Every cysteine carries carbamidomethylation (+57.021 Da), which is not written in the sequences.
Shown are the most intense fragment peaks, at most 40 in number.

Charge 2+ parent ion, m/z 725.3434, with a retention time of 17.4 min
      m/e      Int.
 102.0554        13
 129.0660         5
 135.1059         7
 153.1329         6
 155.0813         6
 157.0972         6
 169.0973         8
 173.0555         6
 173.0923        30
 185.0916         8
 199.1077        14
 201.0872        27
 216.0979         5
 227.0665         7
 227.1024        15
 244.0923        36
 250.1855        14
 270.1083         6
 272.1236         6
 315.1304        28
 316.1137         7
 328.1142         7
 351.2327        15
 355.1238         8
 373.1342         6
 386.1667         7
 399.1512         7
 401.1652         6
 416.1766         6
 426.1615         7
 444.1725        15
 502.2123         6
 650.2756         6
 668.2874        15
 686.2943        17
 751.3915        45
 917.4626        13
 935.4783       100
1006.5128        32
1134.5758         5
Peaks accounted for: 102.0554: imm(E), 129.0660: int GA, 153.1329: y1, 157.0972: int PS-CO, 169.0973: int AP, 173.0555: int DG, 173.0923: a2, 185.0916: int PS, 199.1077: int TP, 201.0872: b2, 244.0923: int DGA, 250.1855: y2, 272.1236: int SPS, 315.1304: int DGAA, 316.1137: b3, 351.2327: y3, 355.1238: b4-H2O, 373.1342: b4, 401.1652: int PSSE, 416.1766: a5, 426.1615: b5-H2O, 444.1725: b5, 502.2123: int PSSET, 751.3915: y7, 917.4626: y9-H2O, 935.4783: y9, 1006.5128: y10, 1134.5758: y12
Likeliest peptide: AEDGAAPSPSSETPK[Label:13C(6)] 0.99
Modifications: a heavy SILAC label on K15
Molecular formula: C53[13C]6H94N16O26
Calculated mass: 1448.6726 Da
Intensity explained: 82%
Backbone bonds with an ion: 9 of 14
Protein's organism: Mus musculus

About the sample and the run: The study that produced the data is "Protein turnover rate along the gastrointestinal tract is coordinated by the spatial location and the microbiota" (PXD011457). Sample from Mus musculus. Conditions of this sample: treatment: germ-free. Enzymatic digestion was performed using trypsin. Fragmentation mode: HCD.